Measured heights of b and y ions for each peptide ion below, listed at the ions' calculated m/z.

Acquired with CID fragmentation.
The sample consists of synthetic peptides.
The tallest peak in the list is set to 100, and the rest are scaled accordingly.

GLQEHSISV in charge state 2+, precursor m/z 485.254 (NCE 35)
171.1128 3 (b2)
205.1183 60 (y2)
299.1714 2 (b3)
383.1981 4 (b7^2)
400.2009 21 (y7^2)
405.2344 2 (y4)
426.7141 38 (b8^2)
428.2140 2 (b4)
542.2933 3 (y5)
565.2729 3 (b5)
652.3049 3 (b6)
671.3359 7 (y6)
765.3890 100 (b7)
799.3945 11 (y7)
852.4210 33 (b8)

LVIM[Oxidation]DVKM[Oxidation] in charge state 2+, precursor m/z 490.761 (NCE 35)
166.0532 8 (y1)
213.1598 27 (b2)
294.1482 10 (y2)
326.2438 6 (b3)
384.6852 100 (y6^2)
393.2166 11 (y3)
408.2384 4 (b7^2)
434.2194 27 (y7^2)
473.2792 41 (b4)
508.2436 14 (y4)
588.3062 9 (b5)
655.2789 29 (y5)
687.3746 22 (b6)
768.3630 73 (y6)
815.4695 16 (b7)
867.4315 4 (y7)

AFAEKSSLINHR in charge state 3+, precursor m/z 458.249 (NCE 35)
175.1190 3 (y1)
213.6140 2 (y3^2)
219.1128 15 (b2)
270.1561 4 (y4^2)
290.1499 3 (b3)
312.1779 4 (y2)
326.6981 2 (y5^2)
370.2141 3 (y6^2)
413.7301 3 (y7^2)
417.7214 1 (b8^2)
419.1925 3 (b4)
426.2208 25 (y3)
477.7776 7 (y8^2)
539.3049 10 (y4)
542.2989 9 (y9^2)
547.2875 4 (b5)
577.8174 100 (y10^2)
599.8144 1 (b11^2)
651.3517 15 (y11^2)
652.3889 3 (y5)
721.3515 3 (b7)
739.4210 1 (y6)
826.4530 3 (y7)
834.4356 11 (b8)